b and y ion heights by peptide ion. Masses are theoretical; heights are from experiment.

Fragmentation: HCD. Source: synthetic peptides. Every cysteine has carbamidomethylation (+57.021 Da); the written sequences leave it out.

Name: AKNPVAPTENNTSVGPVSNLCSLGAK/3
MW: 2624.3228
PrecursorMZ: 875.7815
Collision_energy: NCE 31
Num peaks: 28
147.113 17 y1
200.139 34 b2
218.150 19 y2
275.171 25 y3
314.182 21 b3
388.255 9 y4
475.287 16 y5
510.303 24 b5
573.303 53 y11(2+)
581.341 32 b6
601.814 20 y12(2+)
619.312 11 b12(2+)
635.318 32 y6
662.828 5 b13(2+)
748.402 22 y7
862.445 27 y8
949.477 83 y9
1022.527 8 b10
1023.002 9 y20(2+)
1048.546 15 y10
1058.521 7 y21(2+)
1145.598 61 y11
1202.620 100 y12
1301.688 19 y13
1324.649 10 b13
1388.720 18 y14
1423.718 10 b14
1489.768 6 y15

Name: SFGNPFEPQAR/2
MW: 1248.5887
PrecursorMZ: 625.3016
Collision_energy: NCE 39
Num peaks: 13
175.119 20 y1
235.108 28 b2
246.156 9 y2
292.129 17 b3
374.215 1 y3
406.172 2 b4
422.719 9 y7(2+)
471.267 100 y4
600.310 25 y5
747.378 26 y6
844.431 79 y7
958.474 3 y8
1015.496 17 y9

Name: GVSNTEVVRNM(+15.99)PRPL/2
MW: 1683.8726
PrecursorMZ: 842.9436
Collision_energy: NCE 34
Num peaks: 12
157.097 34 b2
229.155 100 y2
244.129 21 b3
358.172 11 b4
459.220 12 b5
482.309 78 y4
549.316 28 y9(2+)
728.870 53 b13(2+)
743.387 22 y6
786.399 83 b8
942.500 25 b9
1056.543 14 b10

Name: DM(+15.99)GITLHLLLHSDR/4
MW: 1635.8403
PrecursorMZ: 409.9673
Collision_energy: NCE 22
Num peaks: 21
175.119 3 y1
257.622 3 y4(2+)
263.070 11 b2
290.146 1 y2
314.164 2 y5(2+)
320.091 2 b3
330.854 10 y8(3+)
368.549 4 y9(3+)
370.706 5 y6(2+)
377.178 16 y3
402.231 32 y10(3+)
427.248 15 y7(2+)
439.926 24 y11(3+)
458.933 100 y12(3+)
495.778 21 y8(2+)
514.237 6 y4
552.320 8 y9(2+)
602.844 33 y10(2+)
627.321 2 y5
740.405 4 y6
853.489 2 y7

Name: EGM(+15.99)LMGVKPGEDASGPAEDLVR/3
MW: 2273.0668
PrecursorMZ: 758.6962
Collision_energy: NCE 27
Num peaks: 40
175.119 7 y1
187.071 4 b2
274.187 3 y2
334.107 41 b3
387.271 10 y3
400.219 61 y7(2+)
428.730 22 y8(2+)
447.191 13 b4
472.246 8 y9(2+)
502.298 11 y4
507.764 2 y10(2+)
565.278 1 y11(2+)
578.231 10 b5
630.784 1 b12(2+)
631.341 15 y5
635.253 2 b6
658.310 1 y13(2+)
666.302 2 b13(2+)
702.378 12 y6
706.836 35 y14(2+)
734.321 6 b7
770.884 37 y15(2+)
799.431 50 y7
820.418 7 y16(2+)
848.929 100 y17(2+)
856.452 42 y8
862.416 2 b8
914.449 59 y18(2+)
943.484 35 y9
970.991 31 y19(2+)
1014.521 8 y10
1044.509 2 y20(2+)
1129.548 5 y11
1145.533 1 b11
1260.560 2 b12
1315.612 3 y13
1331.597 2 b13
1412.665 21 y14
1418.629 2 b14
1475.651 2 b15

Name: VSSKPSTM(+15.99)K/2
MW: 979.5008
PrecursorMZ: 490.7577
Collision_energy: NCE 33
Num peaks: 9
147.113 24 y1
187.108 21 b2
395.196 11 y3
397.707 13 y7(2+)
441.223 45 y8(2+)
579.281 100 y5
707.376 8 y6
794.408 22 y7
881.440 30 y8

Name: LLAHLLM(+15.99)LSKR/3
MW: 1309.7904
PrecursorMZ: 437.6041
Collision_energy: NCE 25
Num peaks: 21
175.119 4 y1
195.627 1 y3(2+)
227.175 15 b2
298.213 1 b3
303.214 2 y2
325.686 3 y5(2+)
382.228 3 y6(2+)
390.246 5 y3
404.741 3 b7(2+)
435.271 4 b4
438.770 8 y7(2+)
503.330 7 y4
507.300 24 y8(2+)
542.818 100 y9(2+)
548.355 1 b5
599.360 38 y10(2+)
650.365 5 y5
661.440 1 b6
763.449 6 y6
808.475 1 b7
876.534 7 y7

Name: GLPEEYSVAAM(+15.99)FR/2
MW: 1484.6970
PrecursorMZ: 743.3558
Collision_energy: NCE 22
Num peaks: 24
171.113 1 b2
175.119 1 y1
268.166 1 b3
322.187 1 y2
397.208 1 b4
469.223 2 y3
526.251 2 b5
540.260 5 y4
611.297 8 y5
658.303 100 y11(2+)
689.314 3 b6
710.365 3 y6
714.845 1 y12(2+)
776.346 2 b7
797.397 7 y7
875.415 1 b8
946.452 1 b9
960.461 5 y8
1017.489 1 b10
1089.503 3 y9
1164.524 1 b11
1218.546 1 y10
1311.593 1 b12
1315.599 2 y11

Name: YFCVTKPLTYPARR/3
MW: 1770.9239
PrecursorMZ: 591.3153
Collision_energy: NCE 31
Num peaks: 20
175.119 14 y1
250.159 4 y4(2+)
311.139 11 b2
331.690 2 y5(2+)
382.214 1 y6(2+)
402.257 1 y3
471.170 11 b3
487.283 20 y8(2+)
499.310 6 y4
505.262 1 b8(2+)
551.330 11 y9(2+)
601.854 51 y10(2+)
651.388 43 y11(2+)
662.373 1 y5
731.403 100 y12(2+)
763.421 3 y6
799.413 2 b13(2+)
804.938 18 y13(2+)
876.505 1 y7
973.558 5 y8

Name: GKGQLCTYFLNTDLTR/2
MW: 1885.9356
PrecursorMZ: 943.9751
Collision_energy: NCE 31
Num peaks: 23
175.119 24 y1
186.124 35 b2
243.145 5 b3
276.167 10 y2
371.204 25 b4
389.251 48 y3
484.288 34 b5
504.278 12 y4
605.325 15 y5
644.318 15 b6
719.368 46 y6
745.366 11 b7
832.452 61 y7
908.429 11 b8
915.464 13 y15(2+)
979.521 93 y8
1055.498 14 b9
1142.584 71 y9
1168.582 10 b10
1243.632 81 y10
1403.662 100 y11
1516.746 37 y12
1701.827 6 y14

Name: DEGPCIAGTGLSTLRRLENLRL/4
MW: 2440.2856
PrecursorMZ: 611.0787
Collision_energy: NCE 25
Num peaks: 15
132.102 3 y1
245.077 36 b2
302.098 9 b3
399.151 1 b4
495.307 1 y12(3+)
514.314 1 y13(3+)
547.997 1 y14(3+)
559.182 1 b5
567.004 14 y15(3+)
590.683 41 y16(3+)
628.378 17 y17(3+)
672.266 2 b6
681.721 9 y18(3+)
714.072 29 y19(3+)
733.079 100 y20(3+)